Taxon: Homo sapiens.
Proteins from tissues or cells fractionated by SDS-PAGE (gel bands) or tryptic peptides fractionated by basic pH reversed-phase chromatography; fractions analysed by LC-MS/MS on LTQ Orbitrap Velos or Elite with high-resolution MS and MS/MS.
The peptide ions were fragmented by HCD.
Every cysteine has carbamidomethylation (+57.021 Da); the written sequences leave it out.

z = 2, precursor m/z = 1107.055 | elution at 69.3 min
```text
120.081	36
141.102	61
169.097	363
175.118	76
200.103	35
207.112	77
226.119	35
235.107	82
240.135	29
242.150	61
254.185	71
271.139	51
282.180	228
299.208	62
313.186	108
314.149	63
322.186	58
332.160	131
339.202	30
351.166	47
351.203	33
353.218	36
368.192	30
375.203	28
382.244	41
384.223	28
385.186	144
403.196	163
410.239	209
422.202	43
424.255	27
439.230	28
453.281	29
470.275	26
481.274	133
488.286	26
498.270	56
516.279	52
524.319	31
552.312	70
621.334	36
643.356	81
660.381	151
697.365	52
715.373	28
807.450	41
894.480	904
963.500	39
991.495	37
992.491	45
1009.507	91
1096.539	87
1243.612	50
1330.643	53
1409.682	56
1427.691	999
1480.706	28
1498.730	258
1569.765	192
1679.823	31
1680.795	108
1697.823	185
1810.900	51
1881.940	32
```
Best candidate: SFPAIQAAPSFSN(deam)SFPQIFR
Conf.: secure, 99%
Chemical formula: C104H149N25O29
Source protein: Tryptophan--tRNA ligase, cytoplasmic (WARS1, P23381)
Protein's organism: Homo sapiens
Precursor neutral mass: 2212.095 Da
Order taken from the database: S1-F2, P16-I18
Interpreted peaks:
1427.691: y12
894.480: y7
169.097: internal-PA
1498.730: y13
282.180: internal-PAI
410.239: internal-PAIQ
1569.765: y14
1697.823: y15
403.196: b4
660.381: y5
385.186: b4-H2O
481.274: internal-PAIQA
332.160: b3
313.186: internal-AIQ
1680.795: y15-NH3
1009.507: y8
1096.539: y9
235.107: b2
643.356: y5-NH3
207.112: a2
175.118: y1
552.312: internal-PAIQAA
314.149: b3-H2O
242.150: internal-IQ
141.102: internal-PA-CO
322.186: y2
1409.682: y12-H2O
498.270: b5-H2O
1330.643: y11
697.365: b7-H2O
516.279: b5
1810.900: y16
271.139: internal-QAA
1243.612: y10
992.491: y8-H2O isotope
807.450: y6
991.495: y8-H2O
120.081: F immonium
200.103: internal-QA
226.119: internal-PQ
1881.940: y17
1679.823: y15-H2O
339.202: internal-PQI
368.192: internal-QAAP
240.135: internal-AAP
1480.706: y13-H2O
375.203: a4
384.223: internal-AIQA
715.373: b7
488.286: a5